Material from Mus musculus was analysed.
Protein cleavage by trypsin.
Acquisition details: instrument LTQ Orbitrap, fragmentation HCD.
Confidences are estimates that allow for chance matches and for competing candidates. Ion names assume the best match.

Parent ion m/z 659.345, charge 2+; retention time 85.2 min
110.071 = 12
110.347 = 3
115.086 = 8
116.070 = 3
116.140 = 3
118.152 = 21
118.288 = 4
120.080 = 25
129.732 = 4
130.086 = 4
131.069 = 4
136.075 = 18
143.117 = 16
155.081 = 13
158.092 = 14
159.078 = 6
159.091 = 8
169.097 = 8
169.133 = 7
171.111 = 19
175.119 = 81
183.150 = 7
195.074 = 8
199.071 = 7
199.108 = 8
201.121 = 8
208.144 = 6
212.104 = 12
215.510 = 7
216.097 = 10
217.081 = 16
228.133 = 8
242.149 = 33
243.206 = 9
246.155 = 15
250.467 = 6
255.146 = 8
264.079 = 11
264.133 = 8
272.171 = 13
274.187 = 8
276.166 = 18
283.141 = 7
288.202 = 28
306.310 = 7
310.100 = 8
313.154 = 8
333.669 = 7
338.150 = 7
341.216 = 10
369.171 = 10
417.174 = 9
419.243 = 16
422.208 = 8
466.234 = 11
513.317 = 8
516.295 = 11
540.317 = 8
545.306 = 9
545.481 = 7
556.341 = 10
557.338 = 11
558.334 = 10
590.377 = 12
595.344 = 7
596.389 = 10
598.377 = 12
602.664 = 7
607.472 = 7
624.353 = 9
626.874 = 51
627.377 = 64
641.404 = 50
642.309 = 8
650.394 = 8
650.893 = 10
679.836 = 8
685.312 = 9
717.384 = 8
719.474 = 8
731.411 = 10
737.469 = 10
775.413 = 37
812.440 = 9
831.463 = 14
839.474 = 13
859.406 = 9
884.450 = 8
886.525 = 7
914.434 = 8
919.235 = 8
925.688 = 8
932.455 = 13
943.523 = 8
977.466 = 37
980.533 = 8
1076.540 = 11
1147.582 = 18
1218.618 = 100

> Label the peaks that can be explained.
y1 +R (175.119), y3 +LM (419.243), y6 +IQD (775.413), y8 +SD (977.466), y9 +V (1076.540), y10 +A (1147.582), y11 +A (1218.618), b2 +[+28.0313]-AA (171.111), b3 +A (242.149), b4 +V (341.216), y1-17 (158.092), a2 (143.117)

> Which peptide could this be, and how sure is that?
1) [+28.0313]-AAAVSDIQDLMR (90%)